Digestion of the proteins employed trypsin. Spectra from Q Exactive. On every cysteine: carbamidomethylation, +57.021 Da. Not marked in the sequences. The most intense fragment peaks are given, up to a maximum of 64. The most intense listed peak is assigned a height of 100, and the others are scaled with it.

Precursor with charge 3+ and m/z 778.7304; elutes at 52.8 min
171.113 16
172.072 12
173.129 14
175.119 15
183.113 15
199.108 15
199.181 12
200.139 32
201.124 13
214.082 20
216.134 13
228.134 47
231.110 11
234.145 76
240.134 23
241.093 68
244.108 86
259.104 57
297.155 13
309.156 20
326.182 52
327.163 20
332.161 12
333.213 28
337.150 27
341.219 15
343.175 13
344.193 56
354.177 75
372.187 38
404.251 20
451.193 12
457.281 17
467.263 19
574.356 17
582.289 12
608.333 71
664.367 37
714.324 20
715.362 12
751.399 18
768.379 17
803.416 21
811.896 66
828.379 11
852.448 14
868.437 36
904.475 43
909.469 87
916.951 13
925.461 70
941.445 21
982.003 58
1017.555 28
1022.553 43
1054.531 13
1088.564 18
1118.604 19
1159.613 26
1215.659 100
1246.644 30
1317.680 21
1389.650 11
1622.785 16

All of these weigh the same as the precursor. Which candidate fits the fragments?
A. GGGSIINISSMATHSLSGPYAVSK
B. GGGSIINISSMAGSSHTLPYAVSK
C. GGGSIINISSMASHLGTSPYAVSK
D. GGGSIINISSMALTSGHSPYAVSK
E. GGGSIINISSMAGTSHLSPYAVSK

GGGSIINISSMASHLGTSPYAVSK, listed as C. Matching the b and y ions to the spectrum gives 15 for A, 15 for B, 20 for C, 16 for D and 17 for E.

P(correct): 99%
Fragment annotation: y9 909.469 | y2 234.145 | b5-H2O 354.177 | y18 2+ 925.461 | b4-H2O 241.093 | y16 2+ 811.896 | y19 2+ 982.003 | b4 259.104 | a5 344.193 | int. IN 228.134 | y10 1022.553 | b5 372.187 | y6 664.367 | y17 2+ 868.437 | int. IN-CO 200.139 | y12 1246.644 | y3 333.213 | y11 1159.613 | y13 1317.680 | y4 404.251 | b6-H2O 467.263 | y7 751.399 | y15 2+ 768.379 | int. LG 171.113 | y16 1622.785 | int. SI-H2O 183.113 | int. IIN 341.219 | int. SI-CO 173.129 | y8 852.448 | y2-H2O 216.134 | y18-NH3 2+ 916.951 | int. SI 201.124 | b3 172.072 | b7-NH3 582.289 | int. PYA 332.161 | a4 231.110
Probably co-isolated: WGVPTITNDGVSIAK, charge 2, m/z 779.42; its peaks: b2 244.108 | b3 343.175 | y6 574.356 | y9 904.475 | y10 1017.555 | y11 1118.604 | y12 1215.659